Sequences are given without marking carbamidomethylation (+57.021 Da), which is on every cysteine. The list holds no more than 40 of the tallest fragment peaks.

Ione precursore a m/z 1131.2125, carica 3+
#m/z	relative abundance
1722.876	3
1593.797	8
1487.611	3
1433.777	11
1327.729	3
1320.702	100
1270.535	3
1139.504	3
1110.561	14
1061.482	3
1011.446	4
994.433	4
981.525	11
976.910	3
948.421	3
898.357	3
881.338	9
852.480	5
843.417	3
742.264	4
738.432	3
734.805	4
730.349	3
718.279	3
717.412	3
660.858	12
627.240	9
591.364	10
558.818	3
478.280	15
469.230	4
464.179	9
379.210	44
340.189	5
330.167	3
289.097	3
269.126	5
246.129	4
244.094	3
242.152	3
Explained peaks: internal IQ = 242.15, internal EN = 244.09, internal QC = 289.10, internal SEL = 330.17, internal PLE = 340.19, y3 = 379.21, b4 = 464.18, internal PLEE = 469.23, y4 = 478.28, y5 = 591.36, b5 = 627.24, y11^2 = 660.86, y6 = 738.43, b6 = 742.26, y7 = 852.48, b8-17 = 881.34, b8 = 898.36, y8 = 981.53, b9-17 = 994.43, b9 = 1011.45, y9 = 1110.56, b10 = 1139.50, b11 = 1270.54, y11 = 1320.70, y12 = 1433.78, y13 = 1593.80
Putative peptide: YDANYDGVIQMSELAQCLPLEENFLVGFR
Assignment confidence: 99%
Modified residues: only the fixed ones
Elemental formula: C151H227N37O48S2
Error: +7.5 ppm
Intensity explained: 87%
Bonds covered: 17 of 28
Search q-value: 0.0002
Residues whose order the peaks leave open: Y1-N4, G7-V8, S12-Q16, P19-L20, G27-R29

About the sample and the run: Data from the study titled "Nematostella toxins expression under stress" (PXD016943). The sample under study is from Nematostella vectensis. Sample conditions: material: whole polyps (3 females pooled); strain: North Carolina population; treatment: control (20 °C, normal conditions). For digestion, trypsin was used. Run on Q Exactive, fragmented with HCD.